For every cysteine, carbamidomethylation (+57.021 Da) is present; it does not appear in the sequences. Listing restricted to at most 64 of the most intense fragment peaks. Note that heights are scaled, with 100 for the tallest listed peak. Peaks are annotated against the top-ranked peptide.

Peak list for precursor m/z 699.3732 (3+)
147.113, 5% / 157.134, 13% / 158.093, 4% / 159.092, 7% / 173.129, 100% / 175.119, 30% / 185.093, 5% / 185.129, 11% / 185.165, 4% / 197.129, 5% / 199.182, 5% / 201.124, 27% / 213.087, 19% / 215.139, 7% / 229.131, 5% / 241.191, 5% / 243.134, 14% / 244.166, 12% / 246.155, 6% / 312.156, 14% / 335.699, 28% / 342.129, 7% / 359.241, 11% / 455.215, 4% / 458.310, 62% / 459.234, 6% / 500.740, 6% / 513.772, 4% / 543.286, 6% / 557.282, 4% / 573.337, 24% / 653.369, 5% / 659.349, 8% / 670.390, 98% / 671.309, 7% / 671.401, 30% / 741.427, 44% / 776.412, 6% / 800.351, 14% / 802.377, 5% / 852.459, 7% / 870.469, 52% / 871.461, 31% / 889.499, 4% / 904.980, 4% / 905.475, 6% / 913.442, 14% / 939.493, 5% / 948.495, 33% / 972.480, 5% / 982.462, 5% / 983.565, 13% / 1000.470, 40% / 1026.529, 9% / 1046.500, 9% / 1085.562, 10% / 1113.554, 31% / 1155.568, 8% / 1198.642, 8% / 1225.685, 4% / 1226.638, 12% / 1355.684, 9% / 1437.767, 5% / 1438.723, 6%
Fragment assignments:
a2	173.129
y6	670.390
y4	458.310
y8	870.469
y7	741.427
b9	1000.470
y17++	948.495
b10	1113.554
y1	175.119
y6++	335.699
b2	201.124
y5	573.337
int(PD)	213.087
int(PDV)	312.156
int(EL)	243.134
int(LA-CO)	157.134
b11	1226.638
y3	359.241
int(LA)	185.129
a10	1085.562
b12	1355.684
b6	659.349
a11	1198.642
int(EL-CO)	215.139
int(PDE)	342.129
y8-H2O	852.459
int(SSQR)	459.234
y2	246.155
b9++	500.740
y16++ 13C	905.475
int(PD-CO)	185.093
b9-H2O	982.462
y2-NH3	229.131
a9	972.480
y17-H2O++	939.493
y13	1437.767
y6-NH3	653.369
b10++	557.282
y1-NH3	158.093
y11	1225.685
int(PDEL)	455.215
y16++	904.980
Candidates, best first:
- SLSSQRPDELLEAPDVLAR 99%
Modifications: none
Precursor error: +3.3 ppm
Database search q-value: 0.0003
Protein: Lipoprotein (NITMOv2_1444, A0A0K2GA76)
Location: 103-121
Stretches of unproven order: S1-L2, S4-R6, P7-D8

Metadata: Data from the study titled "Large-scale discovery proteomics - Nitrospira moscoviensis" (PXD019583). Species sampled: Nitrospira moscoviensis. Experimental condition: strain: M-1; genome: NZ_CP011801.1; material: cells; medium: NOB mineral salts medium with nitrite; setting: membrane bioreactor, steady state; extract: membrane protein fraction (DDM solubilised). Cleavage enzyme: trypsin. Instrument of acquisition: Q Exactive.